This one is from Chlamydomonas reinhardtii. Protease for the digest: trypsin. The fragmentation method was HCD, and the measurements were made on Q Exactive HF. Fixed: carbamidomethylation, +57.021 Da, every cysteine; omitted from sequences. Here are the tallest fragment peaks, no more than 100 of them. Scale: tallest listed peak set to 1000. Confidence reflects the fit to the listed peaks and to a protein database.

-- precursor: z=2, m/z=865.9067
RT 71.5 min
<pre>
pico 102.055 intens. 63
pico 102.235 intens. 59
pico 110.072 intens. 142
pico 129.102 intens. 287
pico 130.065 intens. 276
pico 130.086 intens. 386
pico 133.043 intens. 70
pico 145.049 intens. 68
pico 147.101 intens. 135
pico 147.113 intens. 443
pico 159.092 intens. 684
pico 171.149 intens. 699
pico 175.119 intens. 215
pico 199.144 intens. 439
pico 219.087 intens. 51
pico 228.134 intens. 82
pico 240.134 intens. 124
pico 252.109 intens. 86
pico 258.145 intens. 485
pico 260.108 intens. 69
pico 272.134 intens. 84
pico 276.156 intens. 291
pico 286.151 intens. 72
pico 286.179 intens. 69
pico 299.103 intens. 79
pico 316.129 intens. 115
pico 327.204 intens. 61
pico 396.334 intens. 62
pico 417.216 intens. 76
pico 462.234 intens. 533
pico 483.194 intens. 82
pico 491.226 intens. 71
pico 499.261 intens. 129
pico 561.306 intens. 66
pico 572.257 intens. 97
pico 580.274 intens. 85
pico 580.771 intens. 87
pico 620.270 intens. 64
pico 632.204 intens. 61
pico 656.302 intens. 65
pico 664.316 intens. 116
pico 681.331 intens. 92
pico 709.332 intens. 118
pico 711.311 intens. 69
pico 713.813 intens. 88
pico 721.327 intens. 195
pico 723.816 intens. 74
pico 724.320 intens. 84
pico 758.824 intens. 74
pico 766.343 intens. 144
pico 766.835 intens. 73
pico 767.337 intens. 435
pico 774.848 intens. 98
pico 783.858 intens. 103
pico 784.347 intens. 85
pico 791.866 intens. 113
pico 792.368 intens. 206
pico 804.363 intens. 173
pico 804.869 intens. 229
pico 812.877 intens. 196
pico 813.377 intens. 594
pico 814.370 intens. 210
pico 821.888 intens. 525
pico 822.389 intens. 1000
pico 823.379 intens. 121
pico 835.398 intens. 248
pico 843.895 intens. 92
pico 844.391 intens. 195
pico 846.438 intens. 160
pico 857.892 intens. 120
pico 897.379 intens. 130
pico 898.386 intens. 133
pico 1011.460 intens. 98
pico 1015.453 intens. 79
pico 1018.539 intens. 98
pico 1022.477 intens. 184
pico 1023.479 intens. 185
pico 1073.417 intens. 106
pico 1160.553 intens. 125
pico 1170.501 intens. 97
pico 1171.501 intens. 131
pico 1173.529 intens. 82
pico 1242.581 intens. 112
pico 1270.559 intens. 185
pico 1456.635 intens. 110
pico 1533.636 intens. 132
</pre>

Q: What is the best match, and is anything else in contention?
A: VVSGDNHGMICVWEK, probability 99%

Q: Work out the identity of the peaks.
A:
102.055,imm. E
110.072,imm. H
129.102,y1-H2O
130.086,y1-NH3
133.043,imm. C(cam)
147.113,y1
159.092,imm. W
171.149,a2
199.144,b2
258.145,y2-H2O
276.156,y2
286.179,b3
462.234,y3
561.306,y4
572.257,b6
580.274,y9²⁺
580.771,y9²⁺ M+1
681.331,a7
709.332,b7
721.327,y5
766.343,b8
766.835,y13²⁺
783.858,b14-H2O²⁺
784.347,b14-NH3²⁺
897.379,b9
898.386,b9 M+1
1022.477,y8
1023.479,y8 M+1
1170.501,b11
1171.501,b11 M+1

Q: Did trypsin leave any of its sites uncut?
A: None present.